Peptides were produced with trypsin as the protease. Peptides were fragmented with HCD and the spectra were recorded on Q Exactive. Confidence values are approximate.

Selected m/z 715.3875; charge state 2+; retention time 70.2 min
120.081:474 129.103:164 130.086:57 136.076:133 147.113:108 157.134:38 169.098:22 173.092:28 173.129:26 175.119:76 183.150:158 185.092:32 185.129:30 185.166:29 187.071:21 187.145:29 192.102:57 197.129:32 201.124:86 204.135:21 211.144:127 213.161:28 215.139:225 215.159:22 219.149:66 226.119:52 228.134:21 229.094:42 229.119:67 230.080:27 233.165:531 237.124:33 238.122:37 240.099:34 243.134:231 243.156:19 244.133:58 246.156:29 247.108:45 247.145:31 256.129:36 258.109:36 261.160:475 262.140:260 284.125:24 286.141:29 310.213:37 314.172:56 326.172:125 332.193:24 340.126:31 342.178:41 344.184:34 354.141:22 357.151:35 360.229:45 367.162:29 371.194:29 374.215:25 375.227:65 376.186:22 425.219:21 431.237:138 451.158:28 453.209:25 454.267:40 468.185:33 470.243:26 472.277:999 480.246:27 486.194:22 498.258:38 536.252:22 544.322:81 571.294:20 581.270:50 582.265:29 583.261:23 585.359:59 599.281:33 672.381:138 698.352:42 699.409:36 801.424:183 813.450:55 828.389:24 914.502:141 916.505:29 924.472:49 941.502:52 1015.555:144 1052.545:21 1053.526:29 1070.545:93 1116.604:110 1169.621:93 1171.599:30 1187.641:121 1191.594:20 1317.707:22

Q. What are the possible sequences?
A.
1. LFVEQNNIPIDK: 0.99

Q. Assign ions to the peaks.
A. immonium F = 120.081, y(1)-H2O = 129.103, y(1)-NH3 = 130.086, y(1) = 147.113, internal IP-CO = 183.150, internal VE-CO = 201.124, internal IP = 211.144, internal FV-CO = 219.149, internal NI = 228.134, internal NN = 229.094, internal VE = 229.119, a(2) = 233.165, internal EQ-H2O = 240.099, y(2)-H2O = 244.133, internal FV = 247.145, internal EQ = 258.109, b(2) = 261.160, y(2) = 262.140, internal PID = 326.172, internal NNI = 342.178, internal QNN = 357.151, b(3) = 360.229, y(3) = 375.227, internal FVE = 376.186, y(4)-H2O = 454.267, y(4) = 472.277, internal EQNN = 486.194, y(5) = 585.359, y(6) = 699.409, y(7) = 813.450, b(7)-NH3 = 828.389, y(8)-NH3 = 924.472, y(8) = 941.502, y(9)-H2O = 1052.545, y(9)-NH3 = 1053.526, y(9) = 1070.545, y(10) = 1169.621